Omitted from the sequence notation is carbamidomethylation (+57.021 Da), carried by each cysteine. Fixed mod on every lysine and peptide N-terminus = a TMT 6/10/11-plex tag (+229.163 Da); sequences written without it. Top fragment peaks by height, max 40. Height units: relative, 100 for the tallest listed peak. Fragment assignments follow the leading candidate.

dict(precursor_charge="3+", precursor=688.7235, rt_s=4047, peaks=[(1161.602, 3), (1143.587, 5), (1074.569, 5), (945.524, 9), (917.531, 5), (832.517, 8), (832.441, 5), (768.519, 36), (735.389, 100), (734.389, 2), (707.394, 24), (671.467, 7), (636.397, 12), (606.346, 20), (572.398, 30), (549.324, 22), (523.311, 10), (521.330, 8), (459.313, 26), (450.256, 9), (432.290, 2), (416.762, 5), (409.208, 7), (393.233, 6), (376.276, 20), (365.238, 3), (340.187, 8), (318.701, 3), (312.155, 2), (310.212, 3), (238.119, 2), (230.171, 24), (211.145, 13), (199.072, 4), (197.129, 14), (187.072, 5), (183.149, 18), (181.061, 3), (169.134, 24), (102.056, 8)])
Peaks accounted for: 376.276: y(1) +K; 523.311: y(2) +M[Oxidation]; 636.397: y(3) +L; 318.701: y(3)++; 832.517: y(5) +PV; 416.762: y(5)++; 393.233: b(1) +Y; 450.256: b(2) +G; 549.324: b(3) +V; 606.346: b(4) +G; 735.389: b(5) +E; 832.441: b(6) +P; 945.524: b(7) +L; 1074.569: b(8) +E; 1161.602: b(9) +S; 459.313: y(2)-CH4SO; 572.398: y(3)-CH4SO; 671.467: y(4)-CH4SO; 768.519: y(5)-CH4SO; 1143.587: b(9)-H2O; 365.238: a(1); 521.330: a(3); 707.394: a(5); 917.531: a(7); 169.134: internal-PV-CO; 183.149: internal-PL-CO; 187.072: internal-GE; 197.129: internal-PV; 211.145: internal-PL; 310.212: internal-PVL; 340.187: internal-EPL; 102.056: Imm-E; 230.171: tag ion
Possible peptides:
  YGVGEPLESAPVLM[Oxidation]K | 99%
Modifications: oxidation on M14; Calculated mass: 2063.1379 Da; Precursor mass error: +5.2 ppm; Matched intensity: 96%; Cleavages seen: 13 of 14; Measured neutral mass: 2063.149 Da; Order taken from the database: P11-V12

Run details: The origin of the sample is Mus musculus. Sample details: material: skeletal muscle. Peptides were produced with trypsin as the protease. MS/MS acquired on Q Exactive HF.